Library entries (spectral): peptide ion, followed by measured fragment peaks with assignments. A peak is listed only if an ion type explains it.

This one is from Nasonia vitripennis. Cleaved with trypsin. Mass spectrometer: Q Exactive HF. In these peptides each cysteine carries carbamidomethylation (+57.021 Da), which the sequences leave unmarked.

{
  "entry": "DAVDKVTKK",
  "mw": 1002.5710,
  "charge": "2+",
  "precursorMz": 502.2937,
  "peaks": {"72.081": [36, "imm V"], "84.081": [41, "imm K-NH3"], "101.108": [6, "imm K"], "129.102": [100, "y1-H2O"], "130.086": [26, "y1-NH3"], "147.113": [41, "y1"], "159.076": [26, "a2"], "187.071": [33, "b2"], "230.149": [3, "int TK"], "244.130": [5, "int DK"], "275.210": [4, "y2"], "286.139": [5, "b3"], "376.256": [4, "y3"], "400.256": [4, "y7-H2O 2+"], "401.167": [3, "b4"], "409.260": [17, "y7 2+"], "444.782": [15, "y8 2+"], "457.317": [3, "y4-H2O"], "475.323": [5, "y4"], "493.288": [19, "prec-H2O 2+"], "493.782": [22, "prec-NH3 2+"], "603.414": [9, "y5"], "628.330": [11, "b6"], "718.442": [25, "y6"], "729.380": [4, "b7"], "817.528": [11, "y7"], "857.479": [4, "b8"]}
}
Reliability: 99%

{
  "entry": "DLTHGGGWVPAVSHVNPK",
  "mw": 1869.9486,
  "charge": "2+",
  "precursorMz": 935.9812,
  "peaks": {"129.102": [23, "y1-H2O"], "147.112": [11, "y1"], "195.088": [7, "int HG"], "215.139": [8, "int LT"], "229.118": [9, "b2"], "239.113": [6, "int TH"], "244.164": [25, "y2"], "341.183": [6, "y3-NH3"], "358.207": [35, "y3"], "449.213": [12, "b4-H2O"], "457.276": [8, "y4"], "467.222": [19, "b4"], "524.244": [15, "b5"], "581.266": [13, "b6"], "594.339": [8, "y5"], "638.290": [14, "b7"], "681.365": [20, "y6"], "698.843": [9, "b14-H2O 2+"], "707.848": [8, "b14 2+"], "757.378": [11, "b15 2+"], "771.402": [33, "y15 2+"], "814.402": [27, "b16 2+"], "821.926": [13, "y16 2+"], "824.368": [31, "b8"], "878.460": [9, "y17 2+"], "895.444": [10, "a9"], "923.434": [66, "b9"], "926.964": [13, "prec-H2O 2+"], "927.471": [19, "prec-NH3 2+"], "948.524": [100, "y9"], "1047.590": [24, "y10"], "1190.603": [10, "b12"], "1233.667": [8, "y11"], "1259.630": [20, "b13-H2O"], "1277.627": [8, "b13"], "1290.703": [10, "y12"], "1347.712": [20, "y13"], "1404.735": [46, "y14"], "1414.684": [6, "b14"], "1513.763": [11, "b15"], "1627.810": [8, "b16"]}
}
Reliability: 99%